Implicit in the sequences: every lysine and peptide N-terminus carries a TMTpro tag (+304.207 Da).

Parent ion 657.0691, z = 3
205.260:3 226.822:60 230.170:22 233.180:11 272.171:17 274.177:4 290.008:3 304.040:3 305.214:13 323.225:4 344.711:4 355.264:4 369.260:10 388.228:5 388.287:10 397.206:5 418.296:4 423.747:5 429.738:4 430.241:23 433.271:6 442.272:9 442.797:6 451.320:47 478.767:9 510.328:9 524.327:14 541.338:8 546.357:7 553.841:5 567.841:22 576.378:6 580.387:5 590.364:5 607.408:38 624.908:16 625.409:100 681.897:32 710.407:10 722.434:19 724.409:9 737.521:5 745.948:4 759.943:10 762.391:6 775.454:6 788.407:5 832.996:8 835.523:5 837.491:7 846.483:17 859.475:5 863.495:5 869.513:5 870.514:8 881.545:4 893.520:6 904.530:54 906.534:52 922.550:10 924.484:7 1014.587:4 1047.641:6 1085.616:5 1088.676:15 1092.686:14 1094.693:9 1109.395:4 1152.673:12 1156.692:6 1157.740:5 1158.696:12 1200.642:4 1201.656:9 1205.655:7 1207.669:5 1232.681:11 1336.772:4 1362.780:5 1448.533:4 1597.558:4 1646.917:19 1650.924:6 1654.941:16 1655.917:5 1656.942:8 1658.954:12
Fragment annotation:
  451.32 y1
  607.41 y3
  722.43 y4
  835.52 y5
  922.55 y6
  1085.62 y7
  1232.68 y8
  737.52 b1
  369.26 b1(2+)
  442.80 b2(2+)
  1047.64 b3
  524.33 b3(2+)
  567.84 b4(2+)
  1362.78 b6
  681.90 b6(2+)
  710.41 b7(2+)
  759.94 b8(2+)
  305.21 tag ion
Ranking:
* KFYSIDGVK 99%
Calculated monoisotopic mass: 1968.1866 Da; Mass error: -0.6 ppm; Matched intensity: 26%; Backbone bonds with an ion: 8 of 8; Protein's organism: Bdellovibrio bacteriovorus; Residues whose order the peaks leave open: none

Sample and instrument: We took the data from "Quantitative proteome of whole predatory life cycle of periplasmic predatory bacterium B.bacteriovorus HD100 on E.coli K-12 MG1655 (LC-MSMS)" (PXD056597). The sample is from Bdellovibrio bacteriovorus HD100. Cleaved with trypsin. Instrument = Orbitrap Fusion Lumos.